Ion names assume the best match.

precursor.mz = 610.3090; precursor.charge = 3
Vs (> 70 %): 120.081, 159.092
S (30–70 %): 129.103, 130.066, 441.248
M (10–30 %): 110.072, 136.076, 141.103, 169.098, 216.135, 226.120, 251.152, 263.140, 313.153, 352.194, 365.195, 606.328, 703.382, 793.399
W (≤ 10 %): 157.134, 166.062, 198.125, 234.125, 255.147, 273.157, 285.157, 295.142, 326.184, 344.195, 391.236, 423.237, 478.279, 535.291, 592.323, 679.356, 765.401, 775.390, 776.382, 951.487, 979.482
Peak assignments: y2 263.140 | y3 391.236 | y5 535.291 | y6 606.328 | y7 703.382 | y7++ 352.194 | b2 251.152 | b3 365.195 | b4 478.279 | b5 592.323 | b6 679.356 | b7 793.399 | b8 979.482 | b7-H2O 775.390 | a7 765.401 | a8 951.487 | int. PA-CO 141.103 | int. PA 169.098 | int. SK-H2O 198.125 | int. SK 216.135 | int. PAG 226.120 | int. GSK-H2O 255.147 | int. GSK 273.157 | int. PAGS 313.153 | int. AGSK 344.195 | int. PAGSK 441.248 | immonium H 110.072 | immonium F 120.081 | immonium W 159.092
Interpretation: LHNLNSNWFPAGSKPF (prob. 99%)
Monoisotopic mass: 1827.9057 Da
Precursor error: -0.3 ppm
Intensity explained: 79%
Specificity: one end was not made by the enzyme
Residues the ladder does not order: L1-H2, G12-S13, P15-F16

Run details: Peptides were generated by digestion with trypsin. MS2 spectra: HCD, acquired on orbitrap.